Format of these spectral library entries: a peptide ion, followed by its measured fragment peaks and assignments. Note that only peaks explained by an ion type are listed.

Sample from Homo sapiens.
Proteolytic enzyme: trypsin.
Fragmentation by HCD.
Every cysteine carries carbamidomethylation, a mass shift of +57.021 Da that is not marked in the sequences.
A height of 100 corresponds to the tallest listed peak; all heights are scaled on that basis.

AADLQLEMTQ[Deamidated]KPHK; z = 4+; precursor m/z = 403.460
110.071 14 Imm-H
115.087 23 a2
129.102 45 y1-H2O
130.086 18 y1-NH3
143.081 27 b2
147.113 25 y1
159.076 7 int AD-CO
187.071 13 int AD
201.123 42 int DL-CO
215.139 22 int LE-CO
229.118 11 int DL
233.095 15 int MT
235.118 24 int PH
242.150 10 int LQ
243.133 24 int LE
258.108 100 b3
266.161 10 y2-H2O
284.172 11 y2
300.153 6 int ADL
343.197 34 a4
357.177 6 int DLQ
361.203 11 y6-H2O^2+
363.213 17 y3-H2O
370.208 21 y6^2+
371.191 35 b4
381.223 47 y3
426.724 11 y7-H2O^2+
435.728 30 y7^2+
491.244 37 y8-H2O^2+
499.249 11 b5
500.250 22 y8^2+
509.320 18 y4
556.791 22 y9^2+
612.310 25 y10-NH3^2+
638.362 15 y5
739.408 38 y6
870.445 21 y7
Confidence in the match: secure

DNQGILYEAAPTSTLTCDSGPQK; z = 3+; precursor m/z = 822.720
101.071 34 Imm-Q
102.055 10 Imm-E
129.102 57 y1-H2O
130.086 23 y1-NH3
136.076 86 Imm-Y
141.102 18 int AP-CO
147.113 30 y1
169.097 42 int AP
171.113 35 int GI
181.098 9 int PT-H2O
186.088 17 int QG
199.108 38 int PT
215.140 9 int TL
226.118 27 int PQ
230.078 24 b2
249.160 10 int LY-CO
277.155 16 int LY
293.113 20 int YE
341.110 9 b3-NH3
358.134 9 b3
364.149 31 int YEA
372.227 39 y3
398.131 23 b4-NH3
415.157 56 b4
429.248 31 y4
511.216 8 b5-NH3
516.279 63 y5
528.245 16 b5
624.300 14 b6-NH3
631.305 32 y6
791.336 40 y7
892.385 100 y8
1005.474 42 y9
1106.520 18 y10
1193.557 30 y11
1294.587 9 y12
1391.661 34 y13
Confidence in the match: secure

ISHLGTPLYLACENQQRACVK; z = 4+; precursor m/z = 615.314
110.072 14 Imm-H
129.102 19 y1-H2O
130.086 11 y1-NH3
133.044 8 Imm-C(cam)
136.076 100 Imm-Y
147.113 16 y1
157.134 3 int LA-CO
173.129 15 a2
185.129 3 int LA
232.076 3 int AC
246.181 12 y2
249.160 18 int LY-CO
251.152 3 int HL
277.155 9 int LY
338.182 14 b3
344.691 13 b7-H2O^2+
353.696 19 b7^2+
406.213 3 y3
451.266 3 b4
491.769 4 b9^2+
502.254 9 y8^2+
508.288 3 b5
566.780 13 y9^2+
591.324 17 b6-H2O
609.333 26 b6
633.355 3 y5
638.284 4 y10-NH3^2+
646.795 51 y10^2+
673.804 7 y11-NH3^2+
682.314 100 y11^2+
706.392 7 b7
730.338 8 y12-NH3^2+
738.855 50 y12^2+
761.404 7 y6
791.474 3 a8
801.459 4 b8-H2O
819.471 39 b8
876.916 3 y14^2+
982.540 22 b9
1003.498 9 y8
1132.542 7 y9
Confidence in the match: secure

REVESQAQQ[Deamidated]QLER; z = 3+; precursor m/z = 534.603
175.119 29 y1
198.088 10 int SQ-H2O
200.103 13 int QA
216.098 10 int SQ
257.635 5 b4^2+
258.109 7 int QQ[Deamidated]
286.151 7 b2
287.136 4 y2-NH3
292.146 10 b5-H2O^2+
301.153 7 b5^2+
304.162 25 y2
356.176 19 b6-H2O^2+
357.224 5 a3
365.181 10 b6^2+
385.220 26 b3
391.694 5 b7-H2O^2+
392.701 15 y6-H2O^2+
400.699 13 b7^2+
417.246 33 y3
486.270 7 a4
492.252 3 y8-H2O^2+
514.263 81 b4
527.298 6 y4-H2O
528.280 12 y4-NH3
529.252 6 b9^2+
545.306 47 y4
573.301 4 a5
583.285 27 b5-H2O
601.296 39 b5
656.339 15 y5-H2O
674.348 100 y5
701.360 14 a6
711.341 5 b6-H2O
712.334 5 b6-NH3
729.353 88 b6
772.395 16 a7
783.364 8 b7-NH3
784.394 8 y6-H2O
785.381 29 y6-NH3
800.391 37 b7
802.406 69 y6
856.422 6 y7-NH3
873.444 46 y7
928.447 14 b8
Confidence in the match: secure

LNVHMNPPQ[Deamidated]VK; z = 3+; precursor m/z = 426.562
110.072 8 Imm-H
129.103 8 y1-H2O
130.087 6 y1-NH3
147.113 12 y1
200.140 5 a2
211.108 5 b2-NH3
227.104 3 int PQ[Deamidated]
228.135 13 b2
228.172 3 y2-H2O
237.135 11 int VH
246.182 28 y2
269.106 3 int HM
285.169 24 y5^2+
324.155 11 int PPQ[Deamidated]
326.171 3 int PQ[Deamidated]V
346.664 4 b6-NH3^2+
351.178 7 int NVH
355.177 4 b6^2+
368.176 3 int VHM
383.149 2 int HMN
403.704 4 b7^2+
420.887 9 p-NH3^3+
423.225 3 int PPQ[Deamidated]V
436.266 3 a4
464.262 5 b4
472.278 24 y4
476.241 39 y8^2+
482.220 9 int NVHM
516.753 2 b9^2+
517.259 3 y9-NH3^2+
525.776 40 y9^2+
569.331 41 y5
574.285 18 y10-NH3^2+
582.797 100 y10^2+
595.304 4 b5
683.375 15 y6
692.320 8 b6-NH3
709.346 14 b6
814.417 20 y7
951.472 8 y8
Confidence in the match: secure